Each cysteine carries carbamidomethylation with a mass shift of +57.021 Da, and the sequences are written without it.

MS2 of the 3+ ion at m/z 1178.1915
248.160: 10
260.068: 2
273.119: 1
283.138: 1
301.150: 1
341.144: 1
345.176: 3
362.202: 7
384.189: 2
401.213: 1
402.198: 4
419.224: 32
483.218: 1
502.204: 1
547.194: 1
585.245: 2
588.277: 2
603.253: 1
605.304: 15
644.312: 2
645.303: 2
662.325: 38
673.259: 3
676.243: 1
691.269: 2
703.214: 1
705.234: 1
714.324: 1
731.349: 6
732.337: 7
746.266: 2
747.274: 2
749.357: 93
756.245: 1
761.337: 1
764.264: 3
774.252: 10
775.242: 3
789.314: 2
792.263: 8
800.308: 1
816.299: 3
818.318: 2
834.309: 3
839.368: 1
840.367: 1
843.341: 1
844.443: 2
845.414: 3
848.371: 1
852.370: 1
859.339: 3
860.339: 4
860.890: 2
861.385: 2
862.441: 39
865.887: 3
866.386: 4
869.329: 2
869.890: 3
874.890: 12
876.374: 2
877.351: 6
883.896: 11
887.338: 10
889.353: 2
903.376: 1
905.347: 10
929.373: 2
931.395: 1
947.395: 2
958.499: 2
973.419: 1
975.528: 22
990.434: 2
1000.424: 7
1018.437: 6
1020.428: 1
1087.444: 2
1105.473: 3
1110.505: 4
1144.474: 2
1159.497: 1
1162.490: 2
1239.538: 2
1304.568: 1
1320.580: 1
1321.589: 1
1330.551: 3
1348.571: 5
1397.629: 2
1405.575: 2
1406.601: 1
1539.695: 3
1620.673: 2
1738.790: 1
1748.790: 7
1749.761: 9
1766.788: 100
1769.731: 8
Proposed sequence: no reliable match

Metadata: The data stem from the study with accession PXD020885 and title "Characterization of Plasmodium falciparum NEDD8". The origin of the sample is Saccharomyces cerevisiae. The study asks whether Plasmodium falciparum NEDD8 is a functional NEDD8 that conjugates to cullins. HA-tagged PfNEDD8 or yeast Rub1 was expressed in a Saccharomyces cerevisiae rub1 deletion strain, and anti-HA immunoprecipitates were analysed by mass spectrometry in three independent experiments. Immunoprecipitates from the wild type strain served as the negative control. Protein cleavage by trypsin. Run on Q Exactive HF, fragmented with HCD.